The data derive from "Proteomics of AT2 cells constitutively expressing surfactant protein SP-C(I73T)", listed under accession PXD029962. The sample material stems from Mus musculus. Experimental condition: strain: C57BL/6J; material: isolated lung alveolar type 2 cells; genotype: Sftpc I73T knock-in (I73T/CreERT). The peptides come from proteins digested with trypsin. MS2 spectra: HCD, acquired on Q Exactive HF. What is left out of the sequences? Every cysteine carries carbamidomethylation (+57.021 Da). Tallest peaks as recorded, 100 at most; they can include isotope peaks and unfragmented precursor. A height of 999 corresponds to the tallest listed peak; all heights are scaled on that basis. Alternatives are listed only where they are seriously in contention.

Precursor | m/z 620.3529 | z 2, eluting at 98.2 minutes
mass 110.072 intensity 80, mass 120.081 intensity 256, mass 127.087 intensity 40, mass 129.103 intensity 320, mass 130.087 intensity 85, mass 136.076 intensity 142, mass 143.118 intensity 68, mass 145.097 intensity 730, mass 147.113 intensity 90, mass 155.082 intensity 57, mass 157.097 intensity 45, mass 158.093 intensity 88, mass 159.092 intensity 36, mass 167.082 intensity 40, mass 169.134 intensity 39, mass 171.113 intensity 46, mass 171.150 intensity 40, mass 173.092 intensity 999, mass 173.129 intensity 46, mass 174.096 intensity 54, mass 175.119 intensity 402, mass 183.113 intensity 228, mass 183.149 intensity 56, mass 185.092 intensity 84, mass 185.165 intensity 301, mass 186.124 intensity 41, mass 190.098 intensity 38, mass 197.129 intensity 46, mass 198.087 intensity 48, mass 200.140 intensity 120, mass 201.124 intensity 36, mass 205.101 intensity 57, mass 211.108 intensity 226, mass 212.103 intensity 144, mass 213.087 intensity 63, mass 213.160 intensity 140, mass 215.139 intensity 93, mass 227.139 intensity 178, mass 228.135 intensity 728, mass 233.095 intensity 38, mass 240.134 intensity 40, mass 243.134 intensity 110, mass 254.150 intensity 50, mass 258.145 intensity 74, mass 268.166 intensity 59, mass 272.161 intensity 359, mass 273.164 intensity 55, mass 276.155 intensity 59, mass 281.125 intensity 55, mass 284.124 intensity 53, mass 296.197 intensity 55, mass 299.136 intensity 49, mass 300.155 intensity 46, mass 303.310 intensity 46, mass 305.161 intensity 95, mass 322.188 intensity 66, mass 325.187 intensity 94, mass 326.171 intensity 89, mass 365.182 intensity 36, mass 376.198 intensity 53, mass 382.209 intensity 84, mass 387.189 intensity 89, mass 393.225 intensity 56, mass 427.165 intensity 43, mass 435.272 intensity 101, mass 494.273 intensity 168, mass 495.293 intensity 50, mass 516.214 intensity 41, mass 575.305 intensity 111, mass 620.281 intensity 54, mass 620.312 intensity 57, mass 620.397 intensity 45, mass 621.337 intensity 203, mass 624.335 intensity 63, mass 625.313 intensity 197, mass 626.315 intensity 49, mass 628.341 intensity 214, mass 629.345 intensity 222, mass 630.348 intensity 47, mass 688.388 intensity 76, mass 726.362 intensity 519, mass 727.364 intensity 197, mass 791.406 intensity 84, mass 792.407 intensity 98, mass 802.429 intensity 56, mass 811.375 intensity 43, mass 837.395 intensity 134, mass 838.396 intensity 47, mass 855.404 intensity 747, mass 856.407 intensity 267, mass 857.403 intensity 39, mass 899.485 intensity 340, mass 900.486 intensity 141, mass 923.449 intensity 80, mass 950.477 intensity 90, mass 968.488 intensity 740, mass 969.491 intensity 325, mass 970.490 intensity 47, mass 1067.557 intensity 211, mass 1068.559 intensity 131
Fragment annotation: y1 +K 147.113, y2 +E 276.155, y5 +GIE 575.305, y6 +L 688.388, y7 +N 802.429, y8 +P 899.485, b2 +LN 228.135, y1-H2O 129.103, y1-NH3 130.087, y2-H2O 258.145, y3-H2O 387.189, b2-NH3 211.108, a2 200.140, y8 M+1 900.486
Call: LNIPNLGIEEK (confident)
Elemental formula: C55H94N14O18; Theoretical neutral mass: 1238.6871 Da; Precursor error: +3.4 ppm; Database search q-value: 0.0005; Source protein: Dynein axonemal heavy chain 5 (Dnah5, Q8VHE6); Position in protein: 578-588; Measured neutral mass: 1238.691 Da; Residues the ladder does not order: L1-N2, G7-E9